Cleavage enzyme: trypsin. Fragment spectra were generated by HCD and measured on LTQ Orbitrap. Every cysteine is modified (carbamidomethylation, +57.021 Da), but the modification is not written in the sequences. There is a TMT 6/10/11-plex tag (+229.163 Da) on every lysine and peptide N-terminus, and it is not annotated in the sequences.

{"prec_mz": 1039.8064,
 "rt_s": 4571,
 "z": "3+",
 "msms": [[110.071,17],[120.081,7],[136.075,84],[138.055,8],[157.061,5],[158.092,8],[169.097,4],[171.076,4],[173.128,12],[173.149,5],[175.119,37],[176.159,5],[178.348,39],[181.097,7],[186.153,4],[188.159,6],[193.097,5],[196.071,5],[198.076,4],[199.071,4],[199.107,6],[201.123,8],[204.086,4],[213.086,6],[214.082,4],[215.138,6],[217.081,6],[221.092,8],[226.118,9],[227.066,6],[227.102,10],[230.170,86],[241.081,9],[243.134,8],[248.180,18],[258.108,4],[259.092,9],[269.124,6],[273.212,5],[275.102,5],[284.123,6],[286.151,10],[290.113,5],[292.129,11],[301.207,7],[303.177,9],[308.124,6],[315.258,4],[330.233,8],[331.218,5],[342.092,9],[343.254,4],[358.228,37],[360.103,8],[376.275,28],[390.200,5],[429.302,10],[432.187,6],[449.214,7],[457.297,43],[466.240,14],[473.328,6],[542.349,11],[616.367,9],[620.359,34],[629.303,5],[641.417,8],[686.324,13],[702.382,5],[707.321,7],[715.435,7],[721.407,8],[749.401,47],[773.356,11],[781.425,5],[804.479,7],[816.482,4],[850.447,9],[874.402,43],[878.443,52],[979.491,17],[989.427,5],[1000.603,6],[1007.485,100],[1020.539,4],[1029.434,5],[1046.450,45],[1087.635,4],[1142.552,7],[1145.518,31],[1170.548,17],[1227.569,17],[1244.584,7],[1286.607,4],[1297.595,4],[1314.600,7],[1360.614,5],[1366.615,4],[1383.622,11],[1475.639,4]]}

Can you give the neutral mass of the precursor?
Mass (neutral) 3116.397 Da, computed as (m/z − 1.00728) × 3.

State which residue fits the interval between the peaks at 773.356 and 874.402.
The spacing of 101.046 matches threonine (T), whose residue mass is 101.048.

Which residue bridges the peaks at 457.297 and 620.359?
The gap equals 163.062 and corresponds to tyrosine (Y), which has a residue mass of 163.063.

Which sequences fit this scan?
QVYEEEYGSSLEDDVVGDTSGYYQR (99%)

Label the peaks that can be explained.
175.119: y1 +R; 303.177: y2 +Q; 466.240: y3 +Y; 629.303: y4 +Y; 686.324: y5 +G; 773.356: y6 +S; 874.402: y7 +T; 989.427: y8 +D; 1046.450: y9 +G; 1145.518: y10 +V; 1244.584: y11 +V; 358.228: b1 +Q; 457.297: b2 +V; 620.359: b3 +Y; 749.401: b4 +E; 878.443: b5 +E; 1007.485: b6 +E; 1170.548: b7 +Y; 1227.569: b8 +G; 1314.600: b9 +S; 158.092: y1-NH3; 286.151: y2-NH3; 449.214: y3-NH3; 1383.622: b10-H2O; 330.233: a1; 429.302: a2; 721.407: a4; 850.447: a5; 979.491: a6; 1142.552: a7; 1286.607: a9; 173.128: int. SL-CO; 193.097: int. YG-CO; 199.071: int. DT-H2O; 201.123: int. SL; 215.138: int. LE-CO; 217.081: int. DT; 221.092: int. YG; 241.081: int. EE-H2O; 243.134: int. LE; 259.092: int. EE; 290.113: int. YGS-H2O; 292.129: int. YQ; 308.124: int. YGS; 342.092: int. EDD-H2O; 360.103: int. EDD; 136.075: imm. Y; 230.170: cleaved tag